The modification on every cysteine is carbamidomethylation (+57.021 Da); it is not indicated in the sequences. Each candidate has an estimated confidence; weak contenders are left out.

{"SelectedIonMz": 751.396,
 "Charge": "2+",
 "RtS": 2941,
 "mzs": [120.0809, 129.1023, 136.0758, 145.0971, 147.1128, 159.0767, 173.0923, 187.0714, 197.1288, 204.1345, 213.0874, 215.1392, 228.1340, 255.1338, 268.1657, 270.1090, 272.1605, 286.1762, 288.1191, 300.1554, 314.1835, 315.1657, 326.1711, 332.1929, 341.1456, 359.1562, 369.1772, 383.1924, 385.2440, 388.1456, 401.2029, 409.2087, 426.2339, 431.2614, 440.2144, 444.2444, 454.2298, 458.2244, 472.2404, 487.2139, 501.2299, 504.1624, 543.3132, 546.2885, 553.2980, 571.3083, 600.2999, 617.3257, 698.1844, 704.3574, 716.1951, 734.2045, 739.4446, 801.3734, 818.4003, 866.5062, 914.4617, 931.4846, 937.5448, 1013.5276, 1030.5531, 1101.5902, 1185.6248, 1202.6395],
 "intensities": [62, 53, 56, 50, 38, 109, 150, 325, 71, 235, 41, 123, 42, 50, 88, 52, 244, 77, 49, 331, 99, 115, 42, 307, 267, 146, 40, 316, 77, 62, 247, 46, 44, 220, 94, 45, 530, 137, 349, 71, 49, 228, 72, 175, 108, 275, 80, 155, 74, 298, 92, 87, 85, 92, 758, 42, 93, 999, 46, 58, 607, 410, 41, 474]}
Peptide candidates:
1. DAITAVINSADVQGK: almost certain
Calculated mass: 1500.7784 Da
Bonds covered: 13 of 14
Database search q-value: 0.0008
Source protein: Allophycocyanin beta chain (apcB, Q01952)
Peptide ends: one end was not made by the enzyme
Order not shown by the fragments: D1-A2
Peaks accounted for:
129.10 → y1-18
145.10 → internal-TA-28
147.11 → y1
159.08 → a2
173.09 → internal-TA
187.07 → b2
197.13 → internal-IT-18
204.13 → y2
215.14 → internal-IT
228.13 → internal-IN
268.17 → internal-AIT-18
272.16 → a3
286.18 → internal-AIT
300.16 → b3
314.18 → y3-18
315.17 → y3-17
332.19 → y3
383.19 → b4-18
385.24 → internal-ITAV
388.15 → internal-NSAD
401.20 → b4
431.26 → y4
444.24 → a5
454.23 → b5-18
472.24 → b5
543.31 → a6
546.29 → y5
553.30 → b6-18
571.31 → b6
600.30 → y6-17
617.33 → y6
704.36 → y7
801.37 → y8-17
818.40 → y8
914.46 → y9-17
931.48 → y9
1013.53 → y10-17
1030.55 → y10
1101.59 → y11
1202.64 → y12

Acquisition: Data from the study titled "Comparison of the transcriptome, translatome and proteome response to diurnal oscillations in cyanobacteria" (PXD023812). The specimen is from Synechocystis sp. PCC 6803 substr. GT-I. Sample details: strain: PCC 6803 substrain GT-I; material: cells; medium: BG-11; setting: turbidostat photobioreactor, artificial day-night light regime, 7% CO2. Proteins were cut into peptides with trypsin. Run on Q Exactive HF, fragmented with HCD.